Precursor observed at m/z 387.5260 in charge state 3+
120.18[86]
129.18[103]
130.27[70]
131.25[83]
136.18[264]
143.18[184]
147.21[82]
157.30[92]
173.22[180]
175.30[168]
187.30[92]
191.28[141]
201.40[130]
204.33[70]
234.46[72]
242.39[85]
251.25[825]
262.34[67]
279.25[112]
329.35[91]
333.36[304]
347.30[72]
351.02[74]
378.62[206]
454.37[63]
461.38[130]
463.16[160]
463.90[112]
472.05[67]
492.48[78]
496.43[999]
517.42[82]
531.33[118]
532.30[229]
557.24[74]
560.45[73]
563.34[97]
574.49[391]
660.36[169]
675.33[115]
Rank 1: VGTSDPSGSTPR
Est. probability: 80%
Measured neutral mass: 1159.556 Da
Marked peaks:
120.18[86] <n/a>
129.18[103] <a2+>
130.27[70] <n/a>
131.25[83] <n/a>
136.18[264] <n/a>
143.18[184] <n/a>
147.21[82] <n/a>
157.30[92] <n/a>
173.22[180] <n/a>
175.30[168] <y1+>
187.30[92] <y3++>
191.28[141] <n/a>
201.40[130] <n/a>
204.33[70] <n/a>
234.46[72] <n/a>
242.39[85] <n/a>
251.25[825] <n/a>
262.34[67] <n/a>
279.25[112] <b6++>
329.35[91] <n/a>
333.36[304] <n/a>
347.30[72] <n/a>
351.02[74] <n/a>
378.62[206] <n/a>
454.37[63] <n/a>
461.38[130] <n/a>
463.16[160] <n/a>
463.90[112] <n/a>
472.05[67] <n/a>
492.48[78] <n/a>
496.43[999] <n/a>
517.42[82] <y5+>
531.33[118] <y11++>
532.30[229] <n/a>
557.24[74] <b6+>
560.45[73] <n/a>
563.34[97] <n/a>
574.49[391] <n/a>
660.36[169] <n/a>
675.33[115] <n/a>

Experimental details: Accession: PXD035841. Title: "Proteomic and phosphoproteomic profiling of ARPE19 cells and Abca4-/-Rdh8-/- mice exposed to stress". Species in the dataset: Homo sapiens and Mus musculus. Recorded for this sample: genotype: Abca4-/-Rdh8-/- double knockout; material: retina. Digestion was done with trypsin. Spectra were recorded on Orbitrap Fusion Lumos using HCD fragmentation. Fragment m/z values are accurate only to about 0.5.